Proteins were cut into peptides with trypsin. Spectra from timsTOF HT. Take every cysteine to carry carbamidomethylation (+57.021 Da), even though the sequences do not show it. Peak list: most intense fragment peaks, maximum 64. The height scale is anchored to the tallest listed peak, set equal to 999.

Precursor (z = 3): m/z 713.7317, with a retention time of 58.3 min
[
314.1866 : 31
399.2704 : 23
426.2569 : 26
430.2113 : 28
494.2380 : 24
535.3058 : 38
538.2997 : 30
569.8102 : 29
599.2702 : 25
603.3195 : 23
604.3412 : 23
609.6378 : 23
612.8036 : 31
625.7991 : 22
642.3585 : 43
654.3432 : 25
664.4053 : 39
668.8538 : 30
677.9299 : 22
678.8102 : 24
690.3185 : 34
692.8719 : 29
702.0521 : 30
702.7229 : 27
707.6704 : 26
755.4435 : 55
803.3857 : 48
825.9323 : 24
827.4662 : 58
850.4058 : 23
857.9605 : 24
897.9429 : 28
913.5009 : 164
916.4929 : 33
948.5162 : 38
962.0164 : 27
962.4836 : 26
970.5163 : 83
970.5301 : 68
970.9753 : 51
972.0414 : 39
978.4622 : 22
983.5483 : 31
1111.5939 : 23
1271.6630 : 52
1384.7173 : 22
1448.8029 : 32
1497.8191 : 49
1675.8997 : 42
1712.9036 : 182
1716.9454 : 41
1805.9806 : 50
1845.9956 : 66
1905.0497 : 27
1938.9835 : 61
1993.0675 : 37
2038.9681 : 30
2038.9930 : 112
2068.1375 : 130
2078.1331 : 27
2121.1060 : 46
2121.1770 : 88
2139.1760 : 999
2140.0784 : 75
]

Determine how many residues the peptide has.
18 residues.

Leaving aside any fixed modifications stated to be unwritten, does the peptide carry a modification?
No, nothing to report.

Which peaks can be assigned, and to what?
b3: 314.1866
b8-NH3++: 426.2569
y9-H2O++: 569.8102
b11-H2O++: 604.3412
b6: 642.3585
y5: 664.4053
y11++: 692.8719
b7: 755.4435
y6: 827.4662
y15++: 913.5009
y16-NH3++: 962.0164
y16++: 970.5163
b9: 983.5483
y10: 1271.6630
y11: 1384.7173
y12: 1497.8191
y14: 1712.9036
b15: 1716.9454
b16: 1845.9956
b17: 1993.0675
y17: 2068.1375
p: 2139.1760

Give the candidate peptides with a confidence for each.
AKNISQLIDELSYKLEFK, probability 99%

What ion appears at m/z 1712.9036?
The ion observed at m/z 1712.9036 is y14. It represents the last 14 residues (SQLIDELSYKLEFK), charge 1+.

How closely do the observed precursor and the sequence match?
The m/z calculates to 713.7281, so the error is +5.1 ppm.

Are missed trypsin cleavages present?
2 in total, after K2 and K14.

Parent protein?
Type IV secretion system putative lipoprotein virB7 (bamD, A0A3M7TCI3), residues 148 to 165.